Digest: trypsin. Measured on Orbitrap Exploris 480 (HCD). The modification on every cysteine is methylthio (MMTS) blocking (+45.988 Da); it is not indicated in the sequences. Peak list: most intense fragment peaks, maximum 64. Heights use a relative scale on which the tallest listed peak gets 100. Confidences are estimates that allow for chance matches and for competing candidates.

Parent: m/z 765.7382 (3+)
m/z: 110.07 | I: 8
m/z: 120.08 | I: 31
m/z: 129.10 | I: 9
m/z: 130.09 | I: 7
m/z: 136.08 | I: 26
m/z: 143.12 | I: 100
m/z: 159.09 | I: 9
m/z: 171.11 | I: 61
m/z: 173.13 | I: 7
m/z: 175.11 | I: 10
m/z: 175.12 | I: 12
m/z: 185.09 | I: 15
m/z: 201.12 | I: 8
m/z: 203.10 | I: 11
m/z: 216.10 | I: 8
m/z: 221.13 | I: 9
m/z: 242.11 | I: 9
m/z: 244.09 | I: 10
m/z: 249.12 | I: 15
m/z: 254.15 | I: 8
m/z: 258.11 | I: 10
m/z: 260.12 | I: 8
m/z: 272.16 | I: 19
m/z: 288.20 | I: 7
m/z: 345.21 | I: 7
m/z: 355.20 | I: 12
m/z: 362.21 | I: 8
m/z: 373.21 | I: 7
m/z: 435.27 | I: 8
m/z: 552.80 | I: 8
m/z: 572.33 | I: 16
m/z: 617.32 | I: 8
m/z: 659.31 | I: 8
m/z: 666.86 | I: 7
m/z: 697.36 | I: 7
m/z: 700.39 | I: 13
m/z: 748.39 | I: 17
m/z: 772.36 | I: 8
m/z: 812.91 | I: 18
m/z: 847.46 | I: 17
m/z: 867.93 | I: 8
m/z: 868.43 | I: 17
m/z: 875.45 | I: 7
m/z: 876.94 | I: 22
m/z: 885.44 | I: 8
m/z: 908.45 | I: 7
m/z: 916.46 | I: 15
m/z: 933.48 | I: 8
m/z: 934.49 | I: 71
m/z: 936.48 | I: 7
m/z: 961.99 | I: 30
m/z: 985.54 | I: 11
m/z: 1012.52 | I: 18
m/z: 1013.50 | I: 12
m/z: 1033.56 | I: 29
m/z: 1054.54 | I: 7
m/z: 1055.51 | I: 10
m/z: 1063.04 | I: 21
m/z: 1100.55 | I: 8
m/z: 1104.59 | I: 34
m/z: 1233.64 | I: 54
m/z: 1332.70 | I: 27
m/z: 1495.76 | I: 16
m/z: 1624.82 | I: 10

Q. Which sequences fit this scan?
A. AVTTGLQEYVEAVSFQHFIR (confidence 90%)

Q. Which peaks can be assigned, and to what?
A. 110.07 = immonium H, 120.08 = immonium F, 136.08 = immonium Y, 143.12 = a2, 171.11 = b2, 173.13 = internal VT-CO, 175.11 = internal TT-CO, 175.12 = y1, 185.09 = internal TT-H2O, 201.12 = internal VT, 203.10 = internal TT, 242.11 = internal TTG-H2O, 254.15 = b3-H2O, 258.11 = internal QE, 260.12 = internal TTG, 272.16 = b3, 288.20 = y2, 345.21 = a4, 355.20 = b4-H2O, 373.21 = b4, 435.27 = y3, 552.80 = y9++, 572.33 = y4, 617.32 = y10++, 666.86 = y11++, 700.39 = y5, 748.39 = y12++, 812.91 = y13++, 847.46 = y6, 867.93 = y14-H2O++, 868.43 = y14-NH3++, 876.94 = y14++, 933.48 = y15++, 934.49 = y7, 961.99 = y16++, 1012.52 = y17++, 1033.56 = y8, 1054.54 = y18-NH3++, 1063.04 = y18++, 1104.59 = y9, 1233.64 = y10, 1332.70 = y11, 1495.76 = y12, 1624.82 = y13

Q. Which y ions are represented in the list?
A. y1, y2, y3, y4, y5, y6, y7, y8, y9, y10, y11, y12, y13, y14, y15, y16, y17 and y18.

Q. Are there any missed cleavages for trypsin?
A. No, none.

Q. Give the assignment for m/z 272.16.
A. That peak, m/z 272.16, is b3: the first 3 residues (AVT), charge 1+.

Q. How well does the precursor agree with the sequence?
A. Theoretical m/z 765.7305; mass error +10.1 ppm.